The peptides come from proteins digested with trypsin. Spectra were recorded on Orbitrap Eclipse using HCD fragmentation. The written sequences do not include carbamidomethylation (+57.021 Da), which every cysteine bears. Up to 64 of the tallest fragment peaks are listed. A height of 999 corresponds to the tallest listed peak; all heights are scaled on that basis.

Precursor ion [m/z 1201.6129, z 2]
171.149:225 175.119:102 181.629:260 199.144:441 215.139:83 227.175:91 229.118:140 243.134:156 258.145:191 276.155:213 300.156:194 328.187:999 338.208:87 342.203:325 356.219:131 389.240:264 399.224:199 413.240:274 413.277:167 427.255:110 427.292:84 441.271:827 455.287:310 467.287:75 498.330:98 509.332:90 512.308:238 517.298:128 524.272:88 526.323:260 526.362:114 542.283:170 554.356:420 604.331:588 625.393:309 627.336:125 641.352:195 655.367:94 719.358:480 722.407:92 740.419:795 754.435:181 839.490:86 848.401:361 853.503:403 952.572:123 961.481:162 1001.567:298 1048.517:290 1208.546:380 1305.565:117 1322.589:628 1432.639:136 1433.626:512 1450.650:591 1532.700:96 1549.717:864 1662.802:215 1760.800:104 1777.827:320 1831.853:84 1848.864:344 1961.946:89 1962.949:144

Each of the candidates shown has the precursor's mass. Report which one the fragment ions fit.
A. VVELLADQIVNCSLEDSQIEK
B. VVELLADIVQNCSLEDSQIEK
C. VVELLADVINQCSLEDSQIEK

Answer: B (VVELLADIVQNCSLEDSQIEK). Matching the b and y ions to the spectrum gives 20 for A, 24 for B and 22 for C.

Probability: 99%
Assignments: y_2+ = 276.16 | y_3+ = 389.24 | y_4+ = 517.30 | y_5+ = 604.33 | y_6+ = 719.36 | y_7+ = 848.40 | y_8+ = 961.48 | y_9+ = 1048.52 | y_10+ = 1208.55 | y_11+ = 1322.59 | y_12+ = 1450.65 | y_13+ = 1549.72 | y_14+ = 1662.80 | y_15+ = 1777.83 | y_16+ = 1848.86 | y_17+ = 1961.95 | b_2+ = 199.14 | b_3+ = 328.19 | b_4+ = 441.27 | b_5+ = 554.36 | b_6+ = 625.39 | b_7+ = 740.42 | b_8+ = 853.50 | b_9+ = 952.57 | y_2-H2O+ = 258.15 | y_11-NH3+ = 1305.57 | y_12-H2O+ = 1432.64 | y_12-NH3+ = 1433.63 | y_13-NH3+ = 1532.70 | y_15-NH3+ = 1760.80 | y_16-NH3+ = 1831.85 | b_7-H2O+ = 722.41 | a_2+ = 171.15 | a_4+ = 413.28 | a_5+ = 526.36 | internal-EL-CO = 215.14 | internal-LL = 227.18 | internal-VE = 229.12 | internal-EL = 243.13 | internal-LAD = 300.16 | internal-ELL-H2O = 338.21 | internal-VEL = 342.20 | internal-ELL = 356.22 | internal-ADIV = 399.22 | internal-LLAD = 413.24 | internal-ELLA = 427.26 | internal-VELL = 455.29 | y_17+ isotope = 1962.95